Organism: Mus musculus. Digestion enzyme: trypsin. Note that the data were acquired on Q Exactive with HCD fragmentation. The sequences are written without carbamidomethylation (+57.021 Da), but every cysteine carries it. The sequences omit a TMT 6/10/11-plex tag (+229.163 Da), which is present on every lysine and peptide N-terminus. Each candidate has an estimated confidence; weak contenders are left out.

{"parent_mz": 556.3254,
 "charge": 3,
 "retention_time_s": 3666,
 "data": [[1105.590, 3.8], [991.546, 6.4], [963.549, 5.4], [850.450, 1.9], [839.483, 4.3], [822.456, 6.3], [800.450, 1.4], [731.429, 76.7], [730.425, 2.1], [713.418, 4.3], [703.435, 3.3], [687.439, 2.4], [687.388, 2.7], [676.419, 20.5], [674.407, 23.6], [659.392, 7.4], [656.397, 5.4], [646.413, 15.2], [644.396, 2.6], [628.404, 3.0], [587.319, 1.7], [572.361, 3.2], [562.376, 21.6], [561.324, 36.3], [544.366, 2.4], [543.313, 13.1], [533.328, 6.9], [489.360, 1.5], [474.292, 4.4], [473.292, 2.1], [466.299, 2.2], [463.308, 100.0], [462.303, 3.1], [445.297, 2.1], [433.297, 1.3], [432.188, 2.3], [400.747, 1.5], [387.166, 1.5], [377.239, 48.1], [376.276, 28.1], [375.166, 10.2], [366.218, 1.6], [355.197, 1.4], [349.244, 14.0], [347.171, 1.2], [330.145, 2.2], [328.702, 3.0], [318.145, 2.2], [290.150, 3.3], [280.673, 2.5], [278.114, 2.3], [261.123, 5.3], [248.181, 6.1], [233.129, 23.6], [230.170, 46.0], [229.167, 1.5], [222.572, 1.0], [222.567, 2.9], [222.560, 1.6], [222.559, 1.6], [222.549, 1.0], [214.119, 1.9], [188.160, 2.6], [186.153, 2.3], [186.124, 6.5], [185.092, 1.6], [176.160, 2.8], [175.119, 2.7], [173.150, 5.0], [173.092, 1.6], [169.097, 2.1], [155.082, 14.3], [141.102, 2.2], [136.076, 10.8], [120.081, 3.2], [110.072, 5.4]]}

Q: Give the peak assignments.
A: y1 at 376.28, y2 at 463.31, y3 at 562.38, y4 at 676.42, y5 at 839.48, b1 at 377.24, b2 at 474.29, b3 at 561.32, b4 at 674.41, b5 at 731.43, b7 at 991.55, b8 at 1105.59, y2-H2O at 445.30, y3-H2O at 544.37, y4-NH3 at 659.39, y5-NH3 at 822.46, b3-H2O at 543.31, b4-H2O at 656.40, b5-H2O at 713.42, a1 at 349.24, a3 at 533.33, a4 at 646.41, a5 at 703.44, a7 at 963.55, GP internal at 155.08, PS internal at 185.09, NV-CO internal at 186.12, NV internal at 214.12, PY-CO internal at 233.13, PY internal at 261.12, YN internal at 278.11, GPY internal at 318.15, PSLG internal at 355.20, PYN internal at 375.17, GPYN internal at 432.19, immonium F at 120.08, immonium Y at 136.08, cleaved tag at 230.17

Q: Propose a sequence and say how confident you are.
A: FPSLGPYNVSK
Est. probability: 99%

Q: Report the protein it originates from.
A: Dehydrogenase/reductase SDR family member 4 (Dhrs4, Q99LB2), residues 177 to 187.

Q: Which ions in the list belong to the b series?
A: b1, b2, b3, b4, b5, b7 and b8.

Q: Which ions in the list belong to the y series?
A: y1, y2, y3, y4 and y5.

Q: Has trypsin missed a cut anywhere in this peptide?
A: None were missed.